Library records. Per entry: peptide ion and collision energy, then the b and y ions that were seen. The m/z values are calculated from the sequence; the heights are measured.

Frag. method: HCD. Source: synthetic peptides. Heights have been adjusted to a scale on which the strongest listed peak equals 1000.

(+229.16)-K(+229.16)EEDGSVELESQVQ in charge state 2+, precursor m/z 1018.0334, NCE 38
147.076 / 160 = y1+
246.145 / 120 = y2+
587.428 / 60 = b1+
602.335 / 230 = b7++
666.856 / 1000 = b8++
716.471 / 40 = b2+
723.398 / 370 = b9++
787.919 / 390 = b10++
831.435 / 150 = b11++
845.513 / 30 = b3+
895.465 / 60 = b12++
960.540 / 150 = b4+
1017.562 / 40 = b5+
1104.594 / 70 = b6+
1203.662 / 60 = b7+
1332.705 / 110 = b8+
1445.789 / 20 = b9+
1574.831 / 20 = b10+

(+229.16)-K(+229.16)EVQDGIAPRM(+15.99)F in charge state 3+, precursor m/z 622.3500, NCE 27
166.086 / 40 = y1+
235.115 / 10 = y3++
294.218 / 70 = b1++
313.122 / 40 = y2+
358.739 / 250 = b2++
408.273 / 230 = b3++
472.302 / 200 = b4++
529.816 / 1000 = b5++
558.327 / 170 = b6++
566.276 / 50 = y4+
614.869 / 280 = b7++
637.313 / 60 = y5+
650.387 / 500 = b8++
716.471 / 30 = b2+
807.418 / 220 = y7+
922.445 / 40 = y8+
1050.504 / 30 = y9+

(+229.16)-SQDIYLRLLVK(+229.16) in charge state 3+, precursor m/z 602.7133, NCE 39
317.202 / 80 = b1+
376.276 / 500 = y1+
429.310 / 40 = y5++
445.261 / 50 = b2+
475.344 / 360 = y2+
485.852 / 30 = y6++
553.314 / 230 = b7++
560.288 / 810 = b3+
567.384 / 50 = y7++
588.428 / 270 = y3+
609.856 / 30 = b8++
623.926 / 1000 = y8++
666.398 / 110 = b9++
673.372 / 290 = b4+
681.440 / 50 = y9++
701.512 / 230 = y4+
715.932 / 80 = b10++
745.469 / 60 = y10++
836.435 / 160 = b5+
949.519 / 40 = b6+

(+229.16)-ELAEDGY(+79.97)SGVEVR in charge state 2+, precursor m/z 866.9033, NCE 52
175.119 / 800 = y1+
274.187 / 510 = y2+
359.213 / 1000 = b1+
403.230 / 50 = y3+
472.297 / 390 = b2+
502.298 / 20 = y4+
543.334 / 260 = b3+
559.320 / 30 = y5+
646.352 / 30 = y6+
672.377 / 130 = b4+
787.404 / 190 = b5+
844.425 / 170 = b6+
946.403 / 20 = y8+
1087.455 / 20 = b7+

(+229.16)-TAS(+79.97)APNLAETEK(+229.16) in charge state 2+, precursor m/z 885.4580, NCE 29
331.218 / 450 = b1+
376.276 / 890 = y1+
402.255 / 530 = b2+
505.318 / 260 = y2+
565.816 / 70 = y8++
569.253 / 60 = b3+
606.366 / 490 = y3+
640.290 / 90 = b4+
735.409 / 320 = y4+
806.446 / 380 = y5+
851.386 / 50 = b6+
919.530 / 170 = y6+
964.470 / 80 = b7+
1033.573 / 70 = y7+
1130.625 / 1000 = y8+
1201.663 / 590 = y9+

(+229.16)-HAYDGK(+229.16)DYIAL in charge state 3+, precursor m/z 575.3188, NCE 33
132.102 / 153 = y1+
203.139 / 220 = y2+
219.637 / 17 = b2++
301.168 / 68 = b3++
358.682 / 102 = b4++
367.229 / 85 = b1+
387.193 / 34 = b5++
438.266 / 119 = b2+
565.822 / 85 = b6++
601.330 / 34 = b3+
623.335 / 882 = b7++
704.867 / 1000 = b8++
716.357 / 51 = b4+
761.409 / 322 = b9++
796.927 / 119 = b10++